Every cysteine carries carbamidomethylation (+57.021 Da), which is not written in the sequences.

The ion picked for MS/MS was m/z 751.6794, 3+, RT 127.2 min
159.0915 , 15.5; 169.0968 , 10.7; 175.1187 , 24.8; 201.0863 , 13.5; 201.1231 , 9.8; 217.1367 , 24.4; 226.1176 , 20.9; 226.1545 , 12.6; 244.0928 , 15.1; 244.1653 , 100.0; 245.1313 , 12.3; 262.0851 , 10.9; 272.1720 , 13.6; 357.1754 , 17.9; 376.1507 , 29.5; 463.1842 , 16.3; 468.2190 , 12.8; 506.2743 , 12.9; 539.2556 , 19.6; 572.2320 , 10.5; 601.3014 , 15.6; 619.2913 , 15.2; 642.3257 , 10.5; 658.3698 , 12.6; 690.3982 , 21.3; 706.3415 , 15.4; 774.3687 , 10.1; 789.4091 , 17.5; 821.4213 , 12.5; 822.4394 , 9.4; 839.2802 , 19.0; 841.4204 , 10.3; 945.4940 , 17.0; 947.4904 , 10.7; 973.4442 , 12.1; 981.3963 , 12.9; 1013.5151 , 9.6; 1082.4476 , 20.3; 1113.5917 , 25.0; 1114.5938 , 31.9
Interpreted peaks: y2 at 244.1653, int. PYD at 376.1507, a2 at 217.1367, y9 at 1082.4476, int. LDQ at 357.1754, int. DSPY at 463.1842, b5 at 601.3014, imm. W at 159.0915, y6 at 706.3415, y8 at 981.3963, y2-H2O at 226.1545, b2 at 245.1313, b8 at 973.4442
Peptide: MLDQLWDAVVTCDSPYDPK
P(correct): 0.90
Modifications: only the fixed ones | Calculated monoisotopic mass: 2252.0130 Da | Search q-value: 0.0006 | Source protein: Aminomethyl transferase family protein (SPO0635, Q5LVR5) | Species: Ruegeria pomeroyi | Neutral mass: 2252.016 Da | Residues whose order the peaks leave open: M1-L2, D3-L5, W6-A8, C12-D13, S14-D17, P18-K19
Likely co-fragmented peptide: TSHAAAPQDGLSPAGVMAALMPR/3 at m/z 750.38, with y1 at 175.1187, y2 at 272.1720, b5 at 468.2190, b6 at 539.2556, y6 at 658.3698, y7 at 789.4091, y9 at 945.4940, y11 at 1113.5917

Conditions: Species in the dataset: Alteromonas macleodii and Ruegeria pomeroyi DSS-3. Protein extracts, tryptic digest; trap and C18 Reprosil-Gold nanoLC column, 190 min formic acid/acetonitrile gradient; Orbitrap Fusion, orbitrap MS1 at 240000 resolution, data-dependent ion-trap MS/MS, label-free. The peptides result from digestion with trypsin. Instrument for these spectra: Orbitrap Fusion.